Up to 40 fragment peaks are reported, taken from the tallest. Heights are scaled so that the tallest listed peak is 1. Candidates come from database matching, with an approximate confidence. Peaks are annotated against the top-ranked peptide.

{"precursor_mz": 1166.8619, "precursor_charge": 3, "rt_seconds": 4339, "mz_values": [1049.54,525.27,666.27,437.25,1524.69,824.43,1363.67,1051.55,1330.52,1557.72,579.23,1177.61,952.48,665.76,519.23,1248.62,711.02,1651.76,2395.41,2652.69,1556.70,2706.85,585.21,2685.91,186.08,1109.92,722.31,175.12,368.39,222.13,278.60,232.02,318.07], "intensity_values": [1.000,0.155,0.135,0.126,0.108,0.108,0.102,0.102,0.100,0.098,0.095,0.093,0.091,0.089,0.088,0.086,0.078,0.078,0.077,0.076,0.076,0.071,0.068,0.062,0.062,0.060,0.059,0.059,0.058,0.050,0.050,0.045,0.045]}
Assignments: 175.12 = y1, 437.25 = y3, 824.43 = y8, 952.48 = y10, 1049.54 = y11, 525.27 = y11^2, 1177.61 = y12, 1248.62 = y13, 1363.67 = y14, 1651.76 = y16, 579.23 = b4, 1330.52 = b10, 665.76 = b10^2, 722.31 = b11^2, 1556.70 = b12, 666.27 = b10^2 M+1
Peptide call: [Carbamidomethyl]-FC[Carbamidomethyl]DVKDETYDLLYQQC[Carbamidomethyl]DAQPGASGSGVYVR (confidence 0.30)

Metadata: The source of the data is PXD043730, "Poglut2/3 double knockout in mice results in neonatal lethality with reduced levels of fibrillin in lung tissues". Derived from Mus musculus. Proteins were digested with trypsin. Instrument: Q Exactive; fragmentation: HCD.